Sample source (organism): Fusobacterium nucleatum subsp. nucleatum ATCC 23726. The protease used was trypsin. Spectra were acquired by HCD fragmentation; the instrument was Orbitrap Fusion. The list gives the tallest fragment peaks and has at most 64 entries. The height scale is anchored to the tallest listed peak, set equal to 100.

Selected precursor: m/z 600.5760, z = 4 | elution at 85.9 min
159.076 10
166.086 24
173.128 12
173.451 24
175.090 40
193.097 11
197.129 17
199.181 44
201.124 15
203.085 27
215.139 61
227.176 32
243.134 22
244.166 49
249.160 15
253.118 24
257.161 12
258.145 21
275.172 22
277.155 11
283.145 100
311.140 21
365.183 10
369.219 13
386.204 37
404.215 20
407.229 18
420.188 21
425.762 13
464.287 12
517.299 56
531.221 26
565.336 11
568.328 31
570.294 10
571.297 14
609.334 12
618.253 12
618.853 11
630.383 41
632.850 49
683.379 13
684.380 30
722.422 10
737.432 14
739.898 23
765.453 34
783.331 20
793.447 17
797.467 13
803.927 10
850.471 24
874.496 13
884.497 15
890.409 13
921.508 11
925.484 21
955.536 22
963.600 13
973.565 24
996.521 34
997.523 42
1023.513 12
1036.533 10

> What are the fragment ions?
275.17	y2 +QK
404.22	y3 +E
517.30	y4 +I
630.38	y5 +I
793.45	y6 +Y
850.47	y7 +G
921.51	y8 +A
1036.53	y9 +D
737.43	b7
369.22	b7²⁺
425.76	b8²⁺ +L
963.60	b9 +I
568.33	b11²⁺ +GD
632.85	b12²⁺ +E
739.90	b14²⁺ +VD
803.93	b16²⁺ +AG
257.16	y2-H2O
258.15	y2-NH3
386.20	y3-H2O

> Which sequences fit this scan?
KIGVTTHLIGDEVDAGYIIEQK - 99%
Another precursor seems to contribute: AMAC[Carbamidomethyl]SLTFGLK (2+), giving b2 203.09, y4 464.29, y5 565.34, y7 765.45, y8 925.48, y9 996.52